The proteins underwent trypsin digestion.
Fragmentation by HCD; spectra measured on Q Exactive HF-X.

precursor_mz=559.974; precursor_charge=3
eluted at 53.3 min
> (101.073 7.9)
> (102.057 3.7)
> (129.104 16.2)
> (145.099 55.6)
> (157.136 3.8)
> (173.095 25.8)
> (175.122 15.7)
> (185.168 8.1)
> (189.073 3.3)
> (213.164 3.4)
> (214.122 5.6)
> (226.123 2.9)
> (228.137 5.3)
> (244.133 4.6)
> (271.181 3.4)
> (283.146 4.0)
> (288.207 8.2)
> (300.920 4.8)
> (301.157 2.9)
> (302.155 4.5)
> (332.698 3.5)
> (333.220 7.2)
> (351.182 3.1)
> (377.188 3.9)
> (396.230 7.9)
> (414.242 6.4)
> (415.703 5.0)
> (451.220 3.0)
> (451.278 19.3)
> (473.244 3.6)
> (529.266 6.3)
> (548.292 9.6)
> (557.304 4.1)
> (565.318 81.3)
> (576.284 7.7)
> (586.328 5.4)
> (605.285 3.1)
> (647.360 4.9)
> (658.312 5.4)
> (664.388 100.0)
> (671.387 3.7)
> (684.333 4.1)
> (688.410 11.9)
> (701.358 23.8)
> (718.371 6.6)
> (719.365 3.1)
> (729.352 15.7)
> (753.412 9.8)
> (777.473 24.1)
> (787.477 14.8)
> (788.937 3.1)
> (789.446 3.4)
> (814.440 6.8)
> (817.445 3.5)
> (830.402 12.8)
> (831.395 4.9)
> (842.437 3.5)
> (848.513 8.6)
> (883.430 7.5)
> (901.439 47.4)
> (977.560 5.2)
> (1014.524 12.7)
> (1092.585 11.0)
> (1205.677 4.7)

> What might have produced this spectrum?
TAGDKLDEAIVNYIR
Estimated confidence: 99%
Not ruled out: none found

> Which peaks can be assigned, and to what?
664.388 y5 | 565.318 y4 | 145.099 a2 | 901.439 b9 | 173.095 b2 | 777.473 y6 | 701.358 b7 | 451.278 y3 | 175.122 y1 | 830.402 b8 | 1014.524 b10 | 1092.585 y9 | 753.412 y13²⁺ | 548.292 y4-NH3 | 848.513 y7 | 288.207 y2 | 185.168 int(IV-CO) | 883.430 b9-H2O | 414.242 int(GDKL) | 214.122 int(VN) | 586.328 b6 | 977.560 y8 | 415.703 b8²⁺ | 647.360 y5-NH3 | 1205.677 y10 | 244.133 int(DK) | 557.304 b11²⁺ | 684.333 b7-NH3 | 377.188 int(VNY) | 102.057 immonium E | 473.244 b5 | 332.698 y5²⁺ | 213.164 int(IV) | 271.181 y2-NH3 | 788.937 y14²⁺ | 351.182 b7²⁺ | 451.220 b9²⁺ | 301.157 int(GDK)

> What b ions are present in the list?
b2, b5, b6, b7, b8, b9, b10 and b11.

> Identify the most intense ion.
The peak at m/z 664.388 comes from y5, that is, the last 5 residues (VNYIR), charge 1+.

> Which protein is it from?
Cell shape-determining protein MreB (mreB, A0A1D2KDI7, Brochothrix thermosphacta), residues 180 to 194.

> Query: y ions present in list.
y1, y2, y3, y4, y5, y6, y7, y8, y9, y10, y13 and y14.